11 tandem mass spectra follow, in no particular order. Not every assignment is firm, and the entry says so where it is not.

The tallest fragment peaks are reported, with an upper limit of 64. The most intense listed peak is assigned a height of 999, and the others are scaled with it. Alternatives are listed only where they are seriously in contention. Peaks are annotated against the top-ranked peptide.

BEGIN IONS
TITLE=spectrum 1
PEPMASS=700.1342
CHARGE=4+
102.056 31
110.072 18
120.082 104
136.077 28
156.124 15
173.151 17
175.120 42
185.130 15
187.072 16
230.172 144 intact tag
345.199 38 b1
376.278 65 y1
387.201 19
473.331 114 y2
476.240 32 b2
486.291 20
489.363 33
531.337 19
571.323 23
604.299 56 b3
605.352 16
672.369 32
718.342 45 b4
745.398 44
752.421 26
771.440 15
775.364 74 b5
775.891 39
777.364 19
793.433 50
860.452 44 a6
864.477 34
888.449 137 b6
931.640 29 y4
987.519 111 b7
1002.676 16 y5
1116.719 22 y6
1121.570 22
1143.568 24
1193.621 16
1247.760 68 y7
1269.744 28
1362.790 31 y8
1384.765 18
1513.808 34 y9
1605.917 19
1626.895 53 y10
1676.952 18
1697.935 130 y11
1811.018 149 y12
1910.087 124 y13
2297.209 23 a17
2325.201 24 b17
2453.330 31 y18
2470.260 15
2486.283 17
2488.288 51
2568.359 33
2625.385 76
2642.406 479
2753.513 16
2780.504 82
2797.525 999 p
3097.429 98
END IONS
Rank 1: [+229.1629]-DMQNGIVLAIEDMNATK[+229.1629]PK[+229.1629], carrying a sodium ion in place of a proton (+21.982 Da) at an undetermined site (prob. 90%)

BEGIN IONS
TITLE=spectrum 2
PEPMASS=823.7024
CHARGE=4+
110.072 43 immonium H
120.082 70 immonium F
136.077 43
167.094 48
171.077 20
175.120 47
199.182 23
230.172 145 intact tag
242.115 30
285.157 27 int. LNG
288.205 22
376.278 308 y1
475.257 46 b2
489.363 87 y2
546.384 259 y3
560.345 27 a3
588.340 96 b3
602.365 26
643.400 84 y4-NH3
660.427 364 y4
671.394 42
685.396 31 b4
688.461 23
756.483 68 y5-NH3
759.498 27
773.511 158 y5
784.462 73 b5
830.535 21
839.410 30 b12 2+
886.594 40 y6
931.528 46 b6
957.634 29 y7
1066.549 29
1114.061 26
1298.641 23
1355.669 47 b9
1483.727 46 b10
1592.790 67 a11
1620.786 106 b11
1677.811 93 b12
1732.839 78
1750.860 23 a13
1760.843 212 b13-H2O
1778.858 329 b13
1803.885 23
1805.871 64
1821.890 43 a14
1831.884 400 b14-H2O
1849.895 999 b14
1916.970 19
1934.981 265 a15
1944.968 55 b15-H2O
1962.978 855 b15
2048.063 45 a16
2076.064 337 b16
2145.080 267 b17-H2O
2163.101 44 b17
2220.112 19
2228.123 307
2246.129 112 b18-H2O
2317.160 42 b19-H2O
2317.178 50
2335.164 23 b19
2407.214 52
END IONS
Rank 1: [+229.1629]-MNIPVFH[+57.0215]DDQHGTAIISTAALLNGLK[+229.1629] (prob. 70%)

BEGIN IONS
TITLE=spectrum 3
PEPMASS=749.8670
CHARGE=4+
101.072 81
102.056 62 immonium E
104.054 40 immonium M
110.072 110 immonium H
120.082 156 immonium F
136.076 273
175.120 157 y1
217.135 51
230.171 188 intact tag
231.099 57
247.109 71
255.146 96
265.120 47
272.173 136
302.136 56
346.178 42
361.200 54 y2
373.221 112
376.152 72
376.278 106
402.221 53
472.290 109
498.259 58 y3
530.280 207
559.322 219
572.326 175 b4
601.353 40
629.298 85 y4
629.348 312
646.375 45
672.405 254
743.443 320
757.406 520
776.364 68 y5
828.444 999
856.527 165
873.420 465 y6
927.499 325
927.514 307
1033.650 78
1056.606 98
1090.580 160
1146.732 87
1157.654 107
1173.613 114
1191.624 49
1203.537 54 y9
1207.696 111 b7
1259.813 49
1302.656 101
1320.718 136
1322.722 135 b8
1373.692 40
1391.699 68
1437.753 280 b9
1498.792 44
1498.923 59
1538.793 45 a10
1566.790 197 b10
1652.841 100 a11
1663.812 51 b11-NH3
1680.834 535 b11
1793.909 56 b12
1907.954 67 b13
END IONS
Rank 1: [+229.1629]-GGLDFMK[+229.1629]DDENINSQ[+0.9840]PFMHWR (prob. 80%); [+229.1629]-GGLDFMK[+229.1629]DDENIN[+0.9840]SQPFMHWR (prob. 10%)
The doubt is over which residue is modified.

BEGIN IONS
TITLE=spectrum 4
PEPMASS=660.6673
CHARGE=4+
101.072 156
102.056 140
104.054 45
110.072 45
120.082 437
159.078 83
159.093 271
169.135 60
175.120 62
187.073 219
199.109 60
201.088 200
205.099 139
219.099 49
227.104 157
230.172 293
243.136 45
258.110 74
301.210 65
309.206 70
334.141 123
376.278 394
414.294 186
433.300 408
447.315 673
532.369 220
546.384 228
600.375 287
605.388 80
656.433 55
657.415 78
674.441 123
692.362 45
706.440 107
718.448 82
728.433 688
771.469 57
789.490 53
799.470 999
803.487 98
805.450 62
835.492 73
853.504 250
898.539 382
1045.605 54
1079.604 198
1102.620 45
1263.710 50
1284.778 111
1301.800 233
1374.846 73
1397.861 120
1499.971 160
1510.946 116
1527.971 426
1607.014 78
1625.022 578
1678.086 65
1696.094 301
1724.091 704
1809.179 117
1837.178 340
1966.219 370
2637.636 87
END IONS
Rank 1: none found

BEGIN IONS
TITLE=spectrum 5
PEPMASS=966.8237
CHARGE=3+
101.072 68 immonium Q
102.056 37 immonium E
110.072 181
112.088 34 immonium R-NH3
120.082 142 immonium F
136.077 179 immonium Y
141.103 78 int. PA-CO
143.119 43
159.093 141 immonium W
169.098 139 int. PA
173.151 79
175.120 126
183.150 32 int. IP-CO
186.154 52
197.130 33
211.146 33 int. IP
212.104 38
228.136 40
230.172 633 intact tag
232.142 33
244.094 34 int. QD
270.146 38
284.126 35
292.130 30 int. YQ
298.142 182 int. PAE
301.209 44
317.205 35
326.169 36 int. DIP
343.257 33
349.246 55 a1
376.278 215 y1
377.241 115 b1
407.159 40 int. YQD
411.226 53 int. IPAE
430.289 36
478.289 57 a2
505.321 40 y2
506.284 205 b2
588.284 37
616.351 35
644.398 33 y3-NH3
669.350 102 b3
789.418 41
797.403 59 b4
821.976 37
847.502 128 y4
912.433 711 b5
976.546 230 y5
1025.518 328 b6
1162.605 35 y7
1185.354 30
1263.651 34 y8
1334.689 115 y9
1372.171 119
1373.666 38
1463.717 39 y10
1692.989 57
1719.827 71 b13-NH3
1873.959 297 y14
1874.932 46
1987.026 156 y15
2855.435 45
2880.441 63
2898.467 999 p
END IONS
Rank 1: [+229.1629]-FEYQDIPAELQ[+0.9840]ATADEWREK[+229.1629] (prob. 95%)

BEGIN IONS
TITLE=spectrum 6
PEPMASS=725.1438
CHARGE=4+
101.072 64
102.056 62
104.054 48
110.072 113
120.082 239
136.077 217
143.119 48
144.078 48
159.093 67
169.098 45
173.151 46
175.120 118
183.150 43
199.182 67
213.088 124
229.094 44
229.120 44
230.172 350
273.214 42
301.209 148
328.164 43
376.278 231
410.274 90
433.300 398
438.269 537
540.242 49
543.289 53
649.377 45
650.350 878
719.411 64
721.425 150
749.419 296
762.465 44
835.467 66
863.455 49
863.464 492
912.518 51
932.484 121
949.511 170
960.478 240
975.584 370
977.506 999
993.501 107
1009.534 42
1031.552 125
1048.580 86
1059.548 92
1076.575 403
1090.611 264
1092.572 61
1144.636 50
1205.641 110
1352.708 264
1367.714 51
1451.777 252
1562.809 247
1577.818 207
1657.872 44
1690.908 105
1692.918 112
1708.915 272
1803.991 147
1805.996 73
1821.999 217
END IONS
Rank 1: none found

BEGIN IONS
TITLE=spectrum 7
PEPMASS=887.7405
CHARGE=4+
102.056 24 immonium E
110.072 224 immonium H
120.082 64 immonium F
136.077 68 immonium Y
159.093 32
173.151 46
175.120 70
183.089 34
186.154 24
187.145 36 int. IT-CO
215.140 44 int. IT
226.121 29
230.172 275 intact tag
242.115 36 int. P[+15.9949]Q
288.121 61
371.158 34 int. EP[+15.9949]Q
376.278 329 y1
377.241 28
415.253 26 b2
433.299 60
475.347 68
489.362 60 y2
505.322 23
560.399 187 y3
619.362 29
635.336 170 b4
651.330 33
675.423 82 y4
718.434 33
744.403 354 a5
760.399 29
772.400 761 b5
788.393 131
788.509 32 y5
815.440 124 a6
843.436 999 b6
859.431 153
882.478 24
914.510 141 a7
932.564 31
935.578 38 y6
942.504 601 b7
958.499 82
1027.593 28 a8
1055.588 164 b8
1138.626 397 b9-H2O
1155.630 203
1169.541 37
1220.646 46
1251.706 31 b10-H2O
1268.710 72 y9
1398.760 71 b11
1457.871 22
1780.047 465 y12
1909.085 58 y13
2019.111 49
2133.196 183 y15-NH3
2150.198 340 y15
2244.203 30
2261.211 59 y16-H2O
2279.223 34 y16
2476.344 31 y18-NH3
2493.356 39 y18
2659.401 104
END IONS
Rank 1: [+229.1629]-GQYGHAVITLEP[+15.9949]QEPGK[+229.1629]GFEFIDAIK[+229.1629] (prob. 65%); [+229.1629]-GQYGHAVITLEPQEP[+15.9949]GK[+229.1629]GFEFIDAIK[+229.1629] (prob. 10%)
The doubt is over which residue is modified.

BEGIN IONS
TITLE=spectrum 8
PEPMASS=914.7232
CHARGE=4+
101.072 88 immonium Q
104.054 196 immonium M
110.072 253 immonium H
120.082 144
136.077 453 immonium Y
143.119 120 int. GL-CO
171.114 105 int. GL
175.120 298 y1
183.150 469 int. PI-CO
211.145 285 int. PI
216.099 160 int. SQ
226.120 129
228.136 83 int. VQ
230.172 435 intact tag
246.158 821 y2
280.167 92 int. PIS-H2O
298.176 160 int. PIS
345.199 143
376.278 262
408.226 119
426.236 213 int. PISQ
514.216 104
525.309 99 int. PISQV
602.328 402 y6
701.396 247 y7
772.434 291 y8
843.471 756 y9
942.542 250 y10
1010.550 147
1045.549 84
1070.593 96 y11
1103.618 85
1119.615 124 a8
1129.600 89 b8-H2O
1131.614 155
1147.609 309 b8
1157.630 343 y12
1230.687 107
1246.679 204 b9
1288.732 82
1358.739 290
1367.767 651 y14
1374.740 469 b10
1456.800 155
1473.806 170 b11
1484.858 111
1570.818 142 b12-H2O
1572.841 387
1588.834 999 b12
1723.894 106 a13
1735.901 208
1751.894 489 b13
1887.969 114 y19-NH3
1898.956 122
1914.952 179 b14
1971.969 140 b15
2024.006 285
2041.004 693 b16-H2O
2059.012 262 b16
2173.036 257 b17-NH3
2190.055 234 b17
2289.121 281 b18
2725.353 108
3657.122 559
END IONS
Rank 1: [+229.1629]-AH[+57.0215]TGLLDH[+15.9949]VQVDYYGSMVPISQVAAVGLADAR (prob. 75%)

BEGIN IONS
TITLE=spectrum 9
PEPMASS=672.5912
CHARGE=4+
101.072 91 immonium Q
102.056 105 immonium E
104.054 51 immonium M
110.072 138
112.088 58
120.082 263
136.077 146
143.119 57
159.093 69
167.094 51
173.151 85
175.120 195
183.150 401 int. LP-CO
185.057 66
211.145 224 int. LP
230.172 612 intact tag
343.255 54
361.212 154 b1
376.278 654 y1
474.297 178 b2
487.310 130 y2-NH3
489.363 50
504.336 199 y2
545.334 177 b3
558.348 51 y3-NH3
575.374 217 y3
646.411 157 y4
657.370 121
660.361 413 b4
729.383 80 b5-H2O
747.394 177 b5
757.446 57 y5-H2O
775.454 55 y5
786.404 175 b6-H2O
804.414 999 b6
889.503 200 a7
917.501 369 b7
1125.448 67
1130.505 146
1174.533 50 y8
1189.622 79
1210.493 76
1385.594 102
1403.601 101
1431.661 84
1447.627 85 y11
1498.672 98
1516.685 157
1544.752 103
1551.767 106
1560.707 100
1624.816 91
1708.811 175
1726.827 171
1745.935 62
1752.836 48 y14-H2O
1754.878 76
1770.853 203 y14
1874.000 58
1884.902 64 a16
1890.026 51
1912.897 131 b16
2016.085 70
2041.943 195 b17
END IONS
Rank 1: [+229.1629]-MLADSGLPIISADTMEEAAQK[+229.1629] with a potassium ion in place of a proton (+37.956 Da); the site is not settled (prob. 90%)

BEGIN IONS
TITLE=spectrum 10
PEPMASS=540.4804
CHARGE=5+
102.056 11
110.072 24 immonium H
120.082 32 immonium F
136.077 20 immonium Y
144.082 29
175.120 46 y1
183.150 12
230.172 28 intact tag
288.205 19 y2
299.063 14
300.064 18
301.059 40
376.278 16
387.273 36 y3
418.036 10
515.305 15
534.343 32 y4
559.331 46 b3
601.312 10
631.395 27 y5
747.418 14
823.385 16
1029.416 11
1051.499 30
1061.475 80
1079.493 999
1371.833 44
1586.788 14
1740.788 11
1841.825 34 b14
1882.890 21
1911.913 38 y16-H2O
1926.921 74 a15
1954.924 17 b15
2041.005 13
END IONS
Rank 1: [+229.1629]-IDTPIEVDYYNHGGILPFVLR and a calcium ion in place of two protons (+37.947 Da), position not fixed by the fragments (prob. 40%)

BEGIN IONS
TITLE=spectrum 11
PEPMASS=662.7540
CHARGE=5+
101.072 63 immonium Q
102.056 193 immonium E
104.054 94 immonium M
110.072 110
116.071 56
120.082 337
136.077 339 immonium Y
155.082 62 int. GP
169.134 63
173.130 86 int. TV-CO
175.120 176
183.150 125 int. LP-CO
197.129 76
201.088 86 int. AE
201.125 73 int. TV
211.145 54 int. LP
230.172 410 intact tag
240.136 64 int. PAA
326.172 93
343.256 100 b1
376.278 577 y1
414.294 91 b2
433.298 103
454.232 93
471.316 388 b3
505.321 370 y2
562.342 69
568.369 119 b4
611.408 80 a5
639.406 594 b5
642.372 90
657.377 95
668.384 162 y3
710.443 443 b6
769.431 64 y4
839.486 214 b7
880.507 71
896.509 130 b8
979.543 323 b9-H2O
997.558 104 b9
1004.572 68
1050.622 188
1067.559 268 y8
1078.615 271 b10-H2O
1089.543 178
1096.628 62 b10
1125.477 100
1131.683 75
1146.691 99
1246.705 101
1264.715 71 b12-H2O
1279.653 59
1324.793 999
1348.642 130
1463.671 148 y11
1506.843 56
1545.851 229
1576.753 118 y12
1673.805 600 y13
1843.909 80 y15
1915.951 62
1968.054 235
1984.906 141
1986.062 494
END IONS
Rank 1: [+229.1629]-LAGPAAEGTVVSLAGLPLDQMPGGSTYEK[+229.1629] and a sodium ion in place of a proton (+21.982 Da), position not fixed by the fragments (prob. 90%)

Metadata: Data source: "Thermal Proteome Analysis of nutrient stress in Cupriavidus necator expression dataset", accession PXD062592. This sample is of Cupriavidus necator H16 origin. The study examines how Cupriavidus necator H16 responds to nitrogen limitation, which induces PHA bioplastic production. Cells were grown 48 h in minimal gluconate medium with full or limited ammonium. They were compared by expression proteomics and by TMT-labelled thermal proteome profiling of intact cells across a heat gradient. Protease for the digest: trypsin. Data acquired on Q Exactive. Fragment m/z values are singly charged equivalents where a charge could be assigned, and as recorded otherwise.